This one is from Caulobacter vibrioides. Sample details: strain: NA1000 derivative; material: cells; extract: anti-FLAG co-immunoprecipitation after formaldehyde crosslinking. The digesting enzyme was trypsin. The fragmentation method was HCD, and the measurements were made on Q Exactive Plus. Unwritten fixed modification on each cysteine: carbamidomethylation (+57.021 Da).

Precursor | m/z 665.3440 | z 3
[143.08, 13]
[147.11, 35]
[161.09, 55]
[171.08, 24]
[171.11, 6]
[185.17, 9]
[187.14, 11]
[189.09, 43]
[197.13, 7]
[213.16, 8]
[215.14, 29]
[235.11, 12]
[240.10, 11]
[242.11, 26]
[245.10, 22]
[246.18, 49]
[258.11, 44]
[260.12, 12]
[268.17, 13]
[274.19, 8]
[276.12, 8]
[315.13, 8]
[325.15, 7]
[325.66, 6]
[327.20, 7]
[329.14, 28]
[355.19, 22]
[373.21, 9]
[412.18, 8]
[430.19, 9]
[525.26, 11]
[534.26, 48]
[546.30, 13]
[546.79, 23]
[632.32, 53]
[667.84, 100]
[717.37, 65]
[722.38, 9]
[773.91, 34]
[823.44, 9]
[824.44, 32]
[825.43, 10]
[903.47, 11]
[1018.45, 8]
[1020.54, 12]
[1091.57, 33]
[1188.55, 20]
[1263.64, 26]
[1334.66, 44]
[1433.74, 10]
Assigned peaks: 147.11 [y1 +K] | 246.18 [y2 +V] | 373.21 [y6++] | 1020.54 [y9 +GAF] | 1091.57 [y10 +A] | 546.30 [y10++] | 1263.64 [y12 +GD] | 632.32 [y12++] | 1334.66 [y13 +A] | 667.84 [y13++] | 1433.74 [y14 +V] | 717.37 [y14++] | 773.91 [y15++ +L] | 824.44 [y16++ +T] | 903.47 [y18++ +SA] | 189.09 [b2 +TS] | 276.12 [b3 +S] | 171.08 [b2-H2O] | 258.11 [b3-H2O] | 329.14 [b4-H2O] | 430.19 [b5-H2O] | 161.09 [a2] | 171.11 [int VA] | 185.17 [int LV-CO] | 187.14 [int TL-CO] | 197.13 [int TL-H2O] | 213.16 [int LV] | 215.14 [int TL] | 242.11 [int SAT-H2O] | 260.12 [int SAT] | 315.13 [int AGDA]
ID: TSSATLVAGDAGAFRVDEVK
Probability correct: 99%
Elemental formula: C85H140N24O31
Precursor error: -0.7 ppm
Explained intensity: 76%
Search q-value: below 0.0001
Protein's organism: Caulobacter vibrioides